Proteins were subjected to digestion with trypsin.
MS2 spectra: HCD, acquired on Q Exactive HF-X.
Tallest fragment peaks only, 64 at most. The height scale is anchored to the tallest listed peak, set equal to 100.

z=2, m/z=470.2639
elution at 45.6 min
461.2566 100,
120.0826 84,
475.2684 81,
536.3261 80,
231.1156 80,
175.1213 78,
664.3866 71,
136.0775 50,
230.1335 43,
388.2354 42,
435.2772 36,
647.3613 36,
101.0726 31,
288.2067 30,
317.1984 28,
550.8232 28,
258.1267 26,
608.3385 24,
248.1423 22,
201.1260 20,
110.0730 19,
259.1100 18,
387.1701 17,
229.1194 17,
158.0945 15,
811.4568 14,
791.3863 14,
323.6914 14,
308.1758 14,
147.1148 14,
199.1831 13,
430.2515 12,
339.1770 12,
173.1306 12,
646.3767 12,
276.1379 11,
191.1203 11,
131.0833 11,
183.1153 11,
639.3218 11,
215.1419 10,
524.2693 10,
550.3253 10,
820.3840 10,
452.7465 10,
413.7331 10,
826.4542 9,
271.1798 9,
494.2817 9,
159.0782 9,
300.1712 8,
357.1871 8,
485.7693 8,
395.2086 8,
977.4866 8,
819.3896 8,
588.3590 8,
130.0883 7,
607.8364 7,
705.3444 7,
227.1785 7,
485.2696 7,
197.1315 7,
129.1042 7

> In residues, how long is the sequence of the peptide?
7 residues.

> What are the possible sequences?
QFQTFLR
How sure: 99%

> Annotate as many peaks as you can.
a1	101.0726
imm. F	120.0826
y1-NH3	158.0945
y1	175.1213
a2	248.1423
b2-H2O	258.1267
b2-NH3	259.1100
y2-NH3	271.1798
b2	276.1379
y2	288.2067
y5-H2O 2+	323.6914
b3-NH3	387.1701
y3	435.2772
p-H2O 2+	461.2566
y4	536.3261
y5-H2O	646.3767
y5-NH3	647.3613
y5	664.3866
y6	811.4568